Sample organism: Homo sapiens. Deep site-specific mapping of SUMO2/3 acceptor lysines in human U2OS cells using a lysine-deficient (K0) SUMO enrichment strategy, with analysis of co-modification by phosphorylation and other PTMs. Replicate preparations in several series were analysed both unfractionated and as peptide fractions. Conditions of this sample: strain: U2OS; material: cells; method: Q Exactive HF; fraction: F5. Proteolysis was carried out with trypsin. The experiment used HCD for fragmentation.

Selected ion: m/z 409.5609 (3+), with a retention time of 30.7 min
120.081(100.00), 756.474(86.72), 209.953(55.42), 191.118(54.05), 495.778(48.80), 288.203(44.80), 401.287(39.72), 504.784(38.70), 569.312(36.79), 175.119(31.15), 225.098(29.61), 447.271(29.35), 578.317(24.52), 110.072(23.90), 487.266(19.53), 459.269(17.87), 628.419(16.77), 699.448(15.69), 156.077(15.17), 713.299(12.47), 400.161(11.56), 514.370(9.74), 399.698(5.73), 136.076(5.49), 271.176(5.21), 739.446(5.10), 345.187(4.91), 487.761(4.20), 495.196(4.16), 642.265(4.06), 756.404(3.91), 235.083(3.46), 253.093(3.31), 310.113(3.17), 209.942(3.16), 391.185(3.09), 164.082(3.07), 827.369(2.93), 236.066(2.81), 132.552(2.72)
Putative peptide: AFN(+0.98)HGANLILR
Posterior probability: 0.99
Modified residues: deamidation on N3
Precursor error: +3.3 ppm
Cleavages seen: 10 of 10
Source protein: Zinc finger protein 251 (ZNF251, Q9BRH9)
Position in protein: 546-556
Organism: Homo sapiens
Stretches of unproven order: none
Identified fragments: immonium H (110.072); immonium F (120.081); y_1 (175.119); a_2 (191.118); int N(+0.98)H-CO (225.098); int N(+0.98)H (253.093); y_2-NH3 (271.176); y_2 (288.203); int N(+0.98)HG (310.113); int FN(+0.98)H (400.161); y_3 (401.287); y_8++ (447.271); y_9++ (504.784); y_4 (514.370); y_10++ (578.317); y_5 (628.419); y_6 (699.448); b_7 (713.299); y_7-NH3 (739.446); y_7 (756.474)